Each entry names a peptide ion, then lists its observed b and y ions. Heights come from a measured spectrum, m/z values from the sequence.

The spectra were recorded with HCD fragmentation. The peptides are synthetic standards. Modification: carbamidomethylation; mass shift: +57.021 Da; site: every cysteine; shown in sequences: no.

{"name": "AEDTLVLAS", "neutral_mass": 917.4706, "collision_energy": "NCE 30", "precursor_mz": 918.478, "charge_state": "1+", "msms": {"177.087": [7, "y2"], "201.087": [29, "b2"], "316.114": [46, "b3"], "417.162": [63, "b4"], "530.246": [100, "b5"], "629.314": [70, "b6"], "742.398": [15, "b7"]}}

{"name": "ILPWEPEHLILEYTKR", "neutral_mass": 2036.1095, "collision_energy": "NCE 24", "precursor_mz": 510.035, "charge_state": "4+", "msms": {"227.175": [15, "b2"], "284.166": [1, "y4^2"], "461.771": [2, "y7^2"], "466.930": [1, "y11^3"], "501.756": [4, "b8^2"], "518.313": [2, "y8^2"], "558.298": [1, "b9^2"], "567.325": [2, "y4"], "571.970": [2, "y13^3"], "604.321": [100, "y14^3"], "642.016": [2, "y15^3"], "696.367": [3, "y5"], "699.891": [12, "y11^2"], "764.412": [8, "y12^2"], "809.452": [4, "y6"], "857.452": [4, "y13^2"], "922.536": [2, "y7"]}}

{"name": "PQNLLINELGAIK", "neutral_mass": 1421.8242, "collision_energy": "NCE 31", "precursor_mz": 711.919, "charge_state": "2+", "msms": {"147.113": [34, "y1"], "226.119": [100, "b2"], "260.197": [18, "y2"], "331.234": [9, "y3"], "340.162": [80, "b3"], "388.255": [25, "y4"], "453.246": [54, "b4"], "501.340": [24, "y5"], "566.330": [22, "b5"], "630.382": [9, "y6"], "679.414": [5, "b6"], "744.425": [47, "y7"], "857.509": [63, "y8"], "922.499": [11, "b8"], "970.593": [57, "y9"], "1083.677": [17, "y10"], "1163.642": [5, "b11"], "1197.720": [49, "y11"], "1325.779": [8, "y12"]}}

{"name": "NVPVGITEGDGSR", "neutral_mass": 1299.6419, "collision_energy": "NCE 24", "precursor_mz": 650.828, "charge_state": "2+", "msms": {"214.119": [8, "b2"], "319.172": [1, "y3"], "491.221": [1, "y5"], "544.273": [100, "y11^2"], "721.311": [6, "y7"], "834.395": [1, "y8"], "891.417": [8, "y9"], "990.485": [2, "y10"], "1087.538": [24, "y11"]}}

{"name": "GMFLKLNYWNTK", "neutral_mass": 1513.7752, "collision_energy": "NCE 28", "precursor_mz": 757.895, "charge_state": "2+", "msms": {"147.113": [14, "y1"], "189.069": [16, "b2"], "248.160": [26, "y2"], "336.138": [100, "b3"], "362.203": [26, "y3"], "449.222": [26, "b4"], "533.788": [21, "y8^2"], "548.283": [21, "y4"], "577.317": [5, "b5"], "590.330": [23, "y9^2"], "634.318": [1, "b10^2"], "663.864": [44, "y10^2"], "684.842": [5, "b11^2"], "690.401": [24, "b6"], "711.346": [17, "y5"], "729.384": [8, "y11^2"], "804.444": [9, "b7"], "825.389": [45, "y6"], "938.473": [81, "y7"], "967.507": [13, "b8"], "1066.568": [50, "y8"], "1153.586": [9, "b9"], "1179.652": [15, "y9"], "1267.629": [7, "b10"], "1326.720": [8, "y10"], "1368.677": [3, "b11"]}}